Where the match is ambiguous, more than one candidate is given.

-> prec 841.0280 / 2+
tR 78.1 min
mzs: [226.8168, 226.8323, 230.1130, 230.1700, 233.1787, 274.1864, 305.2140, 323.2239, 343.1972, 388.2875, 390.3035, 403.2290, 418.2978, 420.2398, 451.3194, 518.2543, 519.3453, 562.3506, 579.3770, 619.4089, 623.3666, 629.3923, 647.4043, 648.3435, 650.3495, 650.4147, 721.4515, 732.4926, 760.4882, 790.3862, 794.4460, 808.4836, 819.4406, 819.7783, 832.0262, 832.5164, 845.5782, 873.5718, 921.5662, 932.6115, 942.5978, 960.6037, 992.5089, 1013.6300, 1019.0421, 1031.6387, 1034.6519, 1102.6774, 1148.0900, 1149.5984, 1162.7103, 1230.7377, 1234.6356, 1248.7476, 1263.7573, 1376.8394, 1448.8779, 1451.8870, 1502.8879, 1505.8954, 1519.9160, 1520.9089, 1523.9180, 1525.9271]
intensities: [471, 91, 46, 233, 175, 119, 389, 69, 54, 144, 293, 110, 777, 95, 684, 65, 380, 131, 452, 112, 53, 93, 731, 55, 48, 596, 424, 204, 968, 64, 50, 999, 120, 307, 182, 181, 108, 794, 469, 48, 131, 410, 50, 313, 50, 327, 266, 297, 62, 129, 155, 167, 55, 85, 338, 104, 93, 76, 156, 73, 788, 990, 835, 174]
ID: [TMTpro]-LTQLISAAQK[TMTpro] (very high)
PTMs: a TMTpro tag on the N-terminus and a TMTpro tag on K10
Theoretical neutral mass: 1680.0431 Da
Error: -1.0 ppm
Measured neutral mass: 1680.041 Da
Order not fixed by the main ion series: none
Matched peaks: 230.11: internal TQ, 305.21: intact tag, 343.20: internal TQL, 390.30: a1, 418.30: b1, 451.32: y1, 519.35: b2, 562.35: y2-NH3, 579.38: y2, 619.41: a3, 629.39: b3-H2O, 647.40: b3, 650.41: y3, 721.45: y4, 732.49: a4, 760.49: b4, 808.48: y5, 832.03: precursor-H2O++, 832.52: precursor-NH3++, 845.58: a5, 873.57: b5, 921.57: y6, 932.61: a6, 942.60: b6-H2O, 960.60: b6, 1013.63: b7-H2O, 1031.64: b7, 1034.65: y7, 1102.68: b8, 1162.71: y8, 1230.74: b9, 1263.76: y9

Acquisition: Digest: trypsin. Data were collected on Orbitrap Fusion Lumos.